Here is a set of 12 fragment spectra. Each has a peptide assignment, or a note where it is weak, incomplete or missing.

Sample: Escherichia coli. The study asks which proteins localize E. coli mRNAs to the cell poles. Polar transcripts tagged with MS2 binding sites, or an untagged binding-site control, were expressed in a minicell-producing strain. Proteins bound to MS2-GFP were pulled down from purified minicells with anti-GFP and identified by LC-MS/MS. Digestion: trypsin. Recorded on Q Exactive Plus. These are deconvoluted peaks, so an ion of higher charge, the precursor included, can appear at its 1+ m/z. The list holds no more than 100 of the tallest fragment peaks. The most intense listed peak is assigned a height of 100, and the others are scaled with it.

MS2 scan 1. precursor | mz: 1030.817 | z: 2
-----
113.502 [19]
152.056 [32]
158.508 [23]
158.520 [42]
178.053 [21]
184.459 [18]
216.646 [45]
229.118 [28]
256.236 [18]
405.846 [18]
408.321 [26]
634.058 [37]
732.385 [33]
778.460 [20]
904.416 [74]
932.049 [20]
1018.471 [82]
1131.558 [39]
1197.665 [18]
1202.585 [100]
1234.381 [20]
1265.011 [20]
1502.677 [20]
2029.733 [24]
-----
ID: no peptide assigned

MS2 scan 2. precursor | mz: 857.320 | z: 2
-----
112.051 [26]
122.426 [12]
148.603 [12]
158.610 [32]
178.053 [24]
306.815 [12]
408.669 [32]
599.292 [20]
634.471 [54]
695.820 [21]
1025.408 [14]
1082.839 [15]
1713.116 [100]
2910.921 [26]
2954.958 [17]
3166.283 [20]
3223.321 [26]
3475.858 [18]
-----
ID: no peptide assigned

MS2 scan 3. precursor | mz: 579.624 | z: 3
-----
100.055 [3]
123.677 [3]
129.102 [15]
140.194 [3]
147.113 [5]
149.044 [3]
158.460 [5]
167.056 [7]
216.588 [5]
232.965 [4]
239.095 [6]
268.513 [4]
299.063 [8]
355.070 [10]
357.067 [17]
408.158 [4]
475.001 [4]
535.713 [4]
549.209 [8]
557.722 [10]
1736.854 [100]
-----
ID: not identified

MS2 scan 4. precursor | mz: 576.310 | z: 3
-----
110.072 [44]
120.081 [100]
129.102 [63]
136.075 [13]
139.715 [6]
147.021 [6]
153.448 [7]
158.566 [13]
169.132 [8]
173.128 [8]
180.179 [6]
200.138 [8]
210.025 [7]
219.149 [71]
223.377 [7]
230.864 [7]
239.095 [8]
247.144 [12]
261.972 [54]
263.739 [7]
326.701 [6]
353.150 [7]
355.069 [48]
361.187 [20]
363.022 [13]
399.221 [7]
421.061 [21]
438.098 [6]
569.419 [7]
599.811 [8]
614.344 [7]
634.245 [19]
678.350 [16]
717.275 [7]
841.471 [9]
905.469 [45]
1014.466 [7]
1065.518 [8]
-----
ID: unidentified

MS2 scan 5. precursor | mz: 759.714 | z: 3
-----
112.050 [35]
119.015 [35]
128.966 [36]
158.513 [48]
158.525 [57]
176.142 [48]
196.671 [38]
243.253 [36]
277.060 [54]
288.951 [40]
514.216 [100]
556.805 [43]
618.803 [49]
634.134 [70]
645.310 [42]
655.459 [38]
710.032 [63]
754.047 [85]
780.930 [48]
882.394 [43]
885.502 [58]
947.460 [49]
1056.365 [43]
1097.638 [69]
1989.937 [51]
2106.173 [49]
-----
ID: QQQGDC(+57.02)PTGHAVITLAGDLPAK (prob. 0.45)
Assigned peaks:
754.047: p-NH3³⁺
780.930: y16²⁺
885.502: y9
1097.638: y11

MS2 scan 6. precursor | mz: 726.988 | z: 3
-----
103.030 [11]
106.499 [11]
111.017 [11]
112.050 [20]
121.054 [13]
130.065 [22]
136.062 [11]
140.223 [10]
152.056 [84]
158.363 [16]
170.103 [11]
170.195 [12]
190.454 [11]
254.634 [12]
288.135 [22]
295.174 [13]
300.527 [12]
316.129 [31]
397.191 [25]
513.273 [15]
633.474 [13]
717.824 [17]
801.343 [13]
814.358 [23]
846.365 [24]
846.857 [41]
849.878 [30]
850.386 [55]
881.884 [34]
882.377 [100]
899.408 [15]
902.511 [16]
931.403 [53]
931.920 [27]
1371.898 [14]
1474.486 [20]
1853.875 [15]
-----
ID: none found

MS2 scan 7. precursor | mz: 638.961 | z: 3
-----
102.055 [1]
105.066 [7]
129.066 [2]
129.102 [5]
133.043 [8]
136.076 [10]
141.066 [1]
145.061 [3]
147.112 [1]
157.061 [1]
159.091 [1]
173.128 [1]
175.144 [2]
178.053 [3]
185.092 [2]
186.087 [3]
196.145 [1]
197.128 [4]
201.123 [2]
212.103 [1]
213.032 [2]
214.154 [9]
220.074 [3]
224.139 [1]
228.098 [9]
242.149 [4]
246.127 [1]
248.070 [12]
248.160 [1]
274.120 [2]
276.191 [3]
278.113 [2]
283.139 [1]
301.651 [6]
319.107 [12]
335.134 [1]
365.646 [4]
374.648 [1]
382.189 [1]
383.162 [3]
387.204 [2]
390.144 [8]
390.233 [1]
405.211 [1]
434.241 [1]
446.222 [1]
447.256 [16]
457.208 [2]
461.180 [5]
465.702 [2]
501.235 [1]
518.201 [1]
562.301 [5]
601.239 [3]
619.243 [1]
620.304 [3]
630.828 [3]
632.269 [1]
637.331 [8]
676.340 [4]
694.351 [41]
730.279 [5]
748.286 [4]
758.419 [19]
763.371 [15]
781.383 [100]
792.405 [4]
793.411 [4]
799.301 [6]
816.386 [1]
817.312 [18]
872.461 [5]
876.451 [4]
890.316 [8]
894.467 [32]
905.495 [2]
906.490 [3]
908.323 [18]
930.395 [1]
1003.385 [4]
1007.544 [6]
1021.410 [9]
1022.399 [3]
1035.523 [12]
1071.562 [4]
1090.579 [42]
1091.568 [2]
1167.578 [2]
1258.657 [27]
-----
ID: none found

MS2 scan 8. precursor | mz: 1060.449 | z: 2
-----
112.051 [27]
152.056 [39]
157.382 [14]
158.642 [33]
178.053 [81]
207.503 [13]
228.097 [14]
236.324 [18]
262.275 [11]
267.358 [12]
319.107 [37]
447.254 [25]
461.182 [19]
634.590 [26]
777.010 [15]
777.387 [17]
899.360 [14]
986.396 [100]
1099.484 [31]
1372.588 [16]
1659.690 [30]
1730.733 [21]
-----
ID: no peptide assigned

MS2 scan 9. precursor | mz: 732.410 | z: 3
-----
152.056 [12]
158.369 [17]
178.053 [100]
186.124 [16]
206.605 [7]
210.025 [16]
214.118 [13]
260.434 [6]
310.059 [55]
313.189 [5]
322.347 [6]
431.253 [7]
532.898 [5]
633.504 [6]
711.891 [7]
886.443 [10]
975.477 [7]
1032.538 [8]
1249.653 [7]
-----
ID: no reliable match

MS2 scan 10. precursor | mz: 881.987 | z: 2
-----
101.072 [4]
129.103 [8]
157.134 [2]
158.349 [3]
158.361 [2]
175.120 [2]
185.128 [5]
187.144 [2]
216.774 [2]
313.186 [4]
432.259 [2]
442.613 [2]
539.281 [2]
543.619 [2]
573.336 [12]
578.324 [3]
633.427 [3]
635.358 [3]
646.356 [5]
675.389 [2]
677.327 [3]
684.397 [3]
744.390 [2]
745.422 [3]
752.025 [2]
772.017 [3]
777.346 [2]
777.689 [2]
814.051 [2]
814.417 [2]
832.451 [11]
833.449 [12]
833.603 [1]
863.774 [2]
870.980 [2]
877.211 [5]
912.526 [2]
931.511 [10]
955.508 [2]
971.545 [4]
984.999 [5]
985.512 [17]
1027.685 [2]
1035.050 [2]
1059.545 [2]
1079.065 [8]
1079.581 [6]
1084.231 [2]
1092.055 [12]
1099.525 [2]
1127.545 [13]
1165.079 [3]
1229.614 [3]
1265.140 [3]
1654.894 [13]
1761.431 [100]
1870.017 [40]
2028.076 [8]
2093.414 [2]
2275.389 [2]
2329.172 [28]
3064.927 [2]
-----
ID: none found

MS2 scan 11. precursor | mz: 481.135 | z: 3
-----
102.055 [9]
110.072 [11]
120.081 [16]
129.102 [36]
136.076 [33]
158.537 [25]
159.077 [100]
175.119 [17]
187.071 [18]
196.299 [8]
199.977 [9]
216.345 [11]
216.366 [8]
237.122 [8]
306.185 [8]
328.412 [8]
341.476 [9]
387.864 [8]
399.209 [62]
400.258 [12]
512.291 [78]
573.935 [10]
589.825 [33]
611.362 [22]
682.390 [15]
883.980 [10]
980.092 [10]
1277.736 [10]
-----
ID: unassigned

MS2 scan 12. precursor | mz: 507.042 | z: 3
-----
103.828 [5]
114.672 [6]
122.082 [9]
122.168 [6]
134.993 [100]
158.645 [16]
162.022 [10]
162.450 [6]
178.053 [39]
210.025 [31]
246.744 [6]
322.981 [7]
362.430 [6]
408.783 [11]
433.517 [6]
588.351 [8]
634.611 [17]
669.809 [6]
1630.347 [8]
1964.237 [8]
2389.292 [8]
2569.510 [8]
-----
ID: unknown